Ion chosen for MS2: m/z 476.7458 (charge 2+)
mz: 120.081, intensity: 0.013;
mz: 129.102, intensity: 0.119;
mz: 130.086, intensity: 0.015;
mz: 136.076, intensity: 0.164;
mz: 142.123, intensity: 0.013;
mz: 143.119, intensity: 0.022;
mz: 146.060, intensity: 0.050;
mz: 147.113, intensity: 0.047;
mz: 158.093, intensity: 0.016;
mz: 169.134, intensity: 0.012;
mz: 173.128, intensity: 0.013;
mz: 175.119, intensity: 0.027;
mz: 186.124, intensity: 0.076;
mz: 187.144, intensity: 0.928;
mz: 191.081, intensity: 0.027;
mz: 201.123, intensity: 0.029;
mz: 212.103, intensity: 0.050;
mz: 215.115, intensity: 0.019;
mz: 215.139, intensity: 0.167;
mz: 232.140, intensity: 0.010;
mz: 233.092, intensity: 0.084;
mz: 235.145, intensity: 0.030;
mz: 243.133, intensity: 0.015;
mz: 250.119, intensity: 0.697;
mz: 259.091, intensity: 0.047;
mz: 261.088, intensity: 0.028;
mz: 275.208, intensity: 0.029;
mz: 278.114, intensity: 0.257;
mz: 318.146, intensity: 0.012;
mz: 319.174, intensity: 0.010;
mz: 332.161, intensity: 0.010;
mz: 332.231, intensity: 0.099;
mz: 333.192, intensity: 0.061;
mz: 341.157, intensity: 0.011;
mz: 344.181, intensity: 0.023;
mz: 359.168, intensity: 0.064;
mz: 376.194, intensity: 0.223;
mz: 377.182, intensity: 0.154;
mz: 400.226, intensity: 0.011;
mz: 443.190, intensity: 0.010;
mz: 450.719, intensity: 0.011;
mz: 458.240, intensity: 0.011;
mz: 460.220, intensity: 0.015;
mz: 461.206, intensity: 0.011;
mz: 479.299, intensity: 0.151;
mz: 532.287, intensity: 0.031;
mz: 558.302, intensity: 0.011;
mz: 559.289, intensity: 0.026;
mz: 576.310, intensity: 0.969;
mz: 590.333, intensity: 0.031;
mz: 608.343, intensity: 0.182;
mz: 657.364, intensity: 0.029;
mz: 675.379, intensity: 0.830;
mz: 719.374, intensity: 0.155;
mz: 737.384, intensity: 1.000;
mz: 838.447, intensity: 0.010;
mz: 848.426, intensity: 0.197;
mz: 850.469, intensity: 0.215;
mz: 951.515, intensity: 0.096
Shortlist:
#1 NYVTVGSGR (0.99)
Theoretical neutral mass: 951.4774 Da; Mass error: -0.4 ppm; Share of listed intensity explained: 47%; Backbone bonds with an ion: 7 of 8; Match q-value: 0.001; Precursor neutral mass: 951.477 Da
Labelled peaks: y1 at 175.119; y2 at 232.140; y3 at 319.174; y4 at 376.194; y6 at 576.310; y7 at 675.379; y8 at 838.447; b2 at 278.114; b3 at 377.182; y1-NH3 at 158.093; y2-NH3 at 215.115; y5-NH3 at 458.240; y6-H2O at 558.302; y7-H2O at 657.364; b2-NH3 at 261.088; b3-H2O at 359.168; b4-H2O at 460.220; b4-NH3 at 461.206; b5-H2O at 559.289; a2 at 250.119; internal VT-CO at 173.128; internal VT at 201.123; immonium Y at 136.076

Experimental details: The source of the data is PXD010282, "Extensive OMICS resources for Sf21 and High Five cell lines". The study's record names Spodoptera frugiperda and Trichoplusia ni. Experimental condition: strain: High Five; material: cells; extract: tryptic peptides, high pH reversed-phase prefractionated; method: MaxQuant Andromeda peak list, HCD FTMS. The protein sample was treated with trypsin for digestion. The peak lists were processed by MaxQuant, which moves fragments of known charge to their 1+ m/z.